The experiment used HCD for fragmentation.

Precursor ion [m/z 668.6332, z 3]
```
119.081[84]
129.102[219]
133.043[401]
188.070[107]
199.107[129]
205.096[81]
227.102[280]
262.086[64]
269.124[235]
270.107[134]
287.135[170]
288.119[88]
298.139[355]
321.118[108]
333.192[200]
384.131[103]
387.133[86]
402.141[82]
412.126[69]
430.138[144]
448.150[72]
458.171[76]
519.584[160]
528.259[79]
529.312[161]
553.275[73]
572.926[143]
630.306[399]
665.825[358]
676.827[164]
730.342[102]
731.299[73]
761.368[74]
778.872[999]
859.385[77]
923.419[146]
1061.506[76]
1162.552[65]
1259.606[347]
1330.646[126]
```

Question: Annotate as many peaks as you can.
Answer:
778.87 y13^2+
133.04 imm. C(cam)
630.31 y10^2+
665.83 y11^2+
298.14 internal-PEA
1259.61 y10
227.10 internal-PE
333.19 y2
529.31 y4
430.14 b4-H2O
572.93 y14^3+
270.11 b3-H2O
199.11 internal-PT
1330.65 y11
730.34 y12^2+
288.12 b3
387.13 internal-C(+57.02)PE
205.10 y1
458.17 internal-C(+57.02)PEA
1061.51 y8
731.30 internal-PTDEC(+57.02)K
448.15 b4
1162.55 y9
262.09 internal-TC(+57.02)

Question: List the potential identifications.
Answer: EGTC(+57.02)PEAPTDEC(+57.02)KPVKW, probability 0.99